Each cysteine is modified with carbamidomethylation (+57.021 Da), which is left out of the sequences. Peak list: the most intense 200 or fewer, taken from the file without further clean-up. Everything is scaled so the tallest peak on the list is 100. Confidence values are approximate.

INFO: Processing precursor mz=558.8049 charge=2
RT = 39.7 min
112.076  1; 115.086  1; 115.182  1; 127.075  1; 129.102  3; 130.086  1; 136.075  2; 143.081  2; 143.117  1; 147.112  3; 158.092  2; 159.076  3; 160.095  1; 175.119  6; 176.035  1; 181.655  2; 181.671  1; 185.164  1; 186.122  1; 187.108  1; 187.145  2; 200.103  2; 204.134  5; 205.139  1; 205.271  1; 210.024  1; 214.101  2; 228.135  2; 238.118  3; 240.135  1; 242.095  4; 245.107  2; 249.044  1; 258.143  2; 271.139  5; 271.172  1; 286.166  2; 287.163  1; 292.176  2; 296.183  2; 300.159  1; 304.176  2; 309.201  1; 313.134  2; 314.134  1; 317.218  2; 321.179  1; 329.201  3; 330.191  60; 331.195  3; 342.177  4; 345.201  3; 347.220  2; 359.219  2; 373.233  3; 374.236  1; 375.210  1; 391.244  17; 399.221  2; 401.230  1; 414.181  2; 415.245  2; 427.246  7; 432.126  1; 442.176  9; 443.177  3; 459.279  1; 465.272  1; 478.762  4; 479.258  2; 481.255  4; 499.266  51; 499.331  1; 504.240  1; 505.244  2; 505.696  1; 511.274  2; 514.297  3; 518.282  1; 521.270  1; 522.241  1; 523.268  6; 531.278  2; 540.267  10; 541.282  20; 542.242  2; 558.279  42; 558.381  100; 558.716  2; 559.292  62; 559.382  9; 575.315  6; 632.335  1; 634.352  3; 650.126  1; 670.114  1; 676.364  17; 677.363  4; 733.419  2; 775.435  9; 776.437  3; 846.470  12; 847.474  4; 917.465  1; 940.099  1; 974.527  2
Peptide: AAQAVTGETLR, probability 99%
Precursor error: +1.6 ppm
Backbone bonds with an ion: 6 of 10
Organism: Mycobacterium tuberculosis
Order not fixed by the main ion series: G7-L10
What each peak is:
  676.364 y6
  846.470 y8
  775.435 y7
  575.315 y5
  175.119 y1
  271.139 b3
  342.177 b4
  847.474 y8 isotope
  677.363 y6 isotope
  478.762 y9-H2O^2
  776.437 y7 isotope
  974.527 y9
  143.081 b2
  158.092 y1-NH3
  479.258 y9-NH3^2
  115.086 a2
  271.172 y2-NH3

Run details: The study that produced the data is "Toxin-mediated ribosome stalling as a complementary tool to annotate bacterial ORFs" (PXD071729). The origin of the sample is Mycobacterium tuberculosis H37Rv. Protease for the digest: trypsin. The experiment used Orbitrap Eclipse as its mass spectrometer.